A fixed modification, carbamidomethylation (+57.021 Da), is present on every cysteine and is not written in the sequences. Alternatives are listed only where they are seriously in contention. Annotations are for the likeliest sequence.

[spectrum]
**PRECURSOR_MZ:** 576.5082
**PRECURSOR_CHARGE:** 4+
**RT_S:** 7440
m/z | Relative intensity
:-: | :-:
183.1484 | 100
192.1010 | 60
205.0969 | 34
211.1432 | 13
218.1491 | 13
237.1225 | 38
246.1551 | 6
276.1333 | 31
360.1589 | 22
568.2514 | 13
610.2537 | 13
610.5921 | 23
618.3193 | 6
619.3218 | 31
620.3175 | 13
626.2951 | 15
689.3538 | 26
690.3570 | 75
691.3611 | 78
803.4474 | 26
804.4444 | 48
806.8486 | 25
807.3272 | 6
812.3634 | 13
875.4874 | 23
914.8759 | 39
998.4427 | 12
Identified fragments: y2 +AR 246.1551, y6 626.2951, y8 +AD 812.3634, y9 +W 998.4427, y10++ +H 568.2514, y14++ 806.8486, y16++ +SE 914.8759, y16+++ 610.2537, y5-H2O++ 276.1333, a2 237.1225, y16+++ isotope 610.5921
Putative IDs: {"YTPISEADYQHWADGHGEAR": "90%"}
Molecular formula: C101H139N29O34; Calculated monoisotopic mass: 2302.0039 Da; Error: -0.1 ppm; Bonds covered: 7 of 19; Organism: Pseudomonas putida; Measured neutral mass: 2302.004 Da

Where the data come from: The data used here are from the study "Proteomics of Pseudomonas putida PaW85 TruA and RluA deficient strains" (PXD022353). Sampled organism(s): Pseudomonas putida KT2440. Proteolytic enzyme: trypsin. The spectra were recorded on LTQ Orbitrap XL.